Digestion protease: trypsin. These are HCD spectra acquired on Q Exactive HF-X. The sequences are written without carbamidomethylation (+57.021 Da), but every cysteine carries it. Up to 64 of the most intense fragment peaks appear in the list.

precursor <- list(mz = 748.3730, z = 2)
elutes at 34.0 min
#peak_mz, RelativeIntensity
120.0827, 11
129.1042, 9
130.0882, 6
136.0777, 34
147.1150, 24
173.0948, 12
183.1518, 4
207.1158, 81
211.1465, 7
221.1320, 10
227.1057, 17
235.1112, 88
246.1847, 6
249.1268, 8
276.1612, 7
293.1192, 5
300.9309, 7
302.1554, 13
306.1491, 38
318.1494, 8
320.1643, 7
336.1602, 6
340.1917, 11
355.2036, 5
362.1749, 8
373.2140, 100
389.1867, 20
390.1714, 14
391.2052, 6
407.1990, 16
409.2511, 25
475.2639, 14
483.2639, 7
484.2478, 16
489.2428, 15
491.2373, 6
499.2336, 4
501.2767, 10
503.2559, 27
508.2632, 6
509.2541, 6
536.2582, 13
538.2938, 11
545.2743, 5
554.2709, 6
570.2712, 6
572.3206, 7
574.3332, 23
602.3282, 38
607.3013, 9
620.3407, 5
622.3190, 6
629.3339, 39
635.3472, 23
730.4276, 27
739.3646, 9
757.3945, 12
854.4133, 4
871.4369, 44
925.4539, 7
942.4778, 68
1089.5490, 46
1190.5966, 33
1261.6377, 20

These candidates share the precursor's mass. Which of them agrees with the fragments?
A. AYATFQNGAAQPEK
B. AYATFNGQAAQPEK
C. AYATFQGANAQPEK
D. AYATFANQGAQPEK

Answer: D
Matched fragment ions of the b and y series: 12 for A, 12 for B, 13 for C and 15 for D.

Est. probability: 99%
Annotated peaks:
m/z 120.0827: immonium F
m/z 129.1042: y1-H2O
m/z 130.0882: y1-NH3
m/z 136.0777: immonium Y
m/z 147.1150: y1
m/z 173.0948: int. AT
m/z 207.1158: a2
m/z 221.1320: int. TF-CO
m/z 227.1057: int. PE
m/z 235.1112: b2
m/z 249.1268: int. TF
m/z 276.1612: y2
m/z 302.1554: int. ATF-H2O
m/z 306.1491: b3
m/z 318.1494: int. YAT-H2O
m/z 320.1643: int. ATF
m/z 336.1602: int. YAT
m/z 355.2036: y3-H2O
m/z 373.2140: y3
m/z 389.1867: b4-H2O
m/z 391.2052: int. ATFA
m/z 407.1990: b4
m/z 483.2639: y4-H2O
m/z 484.2478: y4-NH3
m/z 501.2767: y4
m/z 536.2582: b5-H2O
m/z 545.2743: y10^2
m/z 554.2709: b5
m/z 607.3013: b6-H2O
m/z 622.3190: y12-H2O^2
m/z 629.3339: y6
m/z 739.3646: precursor-H2O^2
m/z 757.3945: y7
m/z 854.4133: y8-NH3
m/z 871.4369: y8
m/z 925.4539: y9-NH3
m/z 942.4778: y9
m/z 1089.5490: y10
m/z 1190.5966: y11
m/z 1261.6377: y12